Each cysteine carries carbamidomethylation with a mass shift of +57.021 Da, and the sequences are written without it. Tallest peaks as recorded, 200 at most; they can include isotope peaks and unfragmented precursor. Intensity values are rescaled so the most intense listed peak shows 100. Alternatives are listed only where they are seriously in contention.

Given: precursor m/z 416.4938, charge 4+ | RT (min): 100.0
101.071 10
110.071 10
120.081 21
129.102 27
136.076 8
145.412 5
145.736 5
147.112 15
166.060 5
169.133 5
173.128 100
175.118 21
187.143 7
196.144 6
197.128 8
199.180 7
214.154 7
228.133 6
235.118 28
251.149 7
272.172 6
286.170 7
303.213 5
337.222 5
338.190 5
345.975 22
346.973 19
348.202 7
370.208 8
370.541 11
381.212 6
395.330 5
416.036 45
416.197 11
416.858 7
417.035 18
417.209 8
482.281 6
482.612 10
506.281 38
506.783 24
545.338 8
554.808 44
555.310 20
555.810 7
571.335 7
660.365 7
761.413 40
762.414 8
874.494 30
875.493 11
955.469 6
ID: TVQIIPHITDEIKR [firm]
Elemental formula: C74H127N21O22; Monoisotopic mass: 1661.9465 Da; Error: -0.2 ppm; Explained intensity: 59%; Backbone bonds with an ion: 8 of 13; Observed mass: 1661.946 Da; Order not fixed by the main ion series: T1-I5, E11-I12
Peak labels: immonium Q 101.071; immonium H 110.071; a2 173.128; y1 175.118; internal-VQ 228.133; internal-PH 235.118; internal-HI 251.149; y2 303.213; internal-IPH 348.202; y9^3 370.208; y9^3 isotope 370.541; y6^2 381.212; y8^2 506.281; y8^2 isotope 506.783; y4 545.338; y9^2 554.808; y9^2 isotope 555.310; y9^2 2nd isotope 555.810; y5 660.365; y6 761.413; y6 isotope 762.414; y7 874.494; y7 isotope 875.493

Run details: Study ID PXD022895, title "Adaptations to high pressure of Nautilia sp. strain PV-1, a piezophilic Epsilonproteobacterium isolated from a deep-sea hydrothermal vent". The sample derives from Nautilia sp. PV-1. Recorded for this sample: strain: PV-1; material: cells; genome: NZ_CP026530. The peptides result from digestion with trypsin. For these measurements the instrument was Q Exactive HF.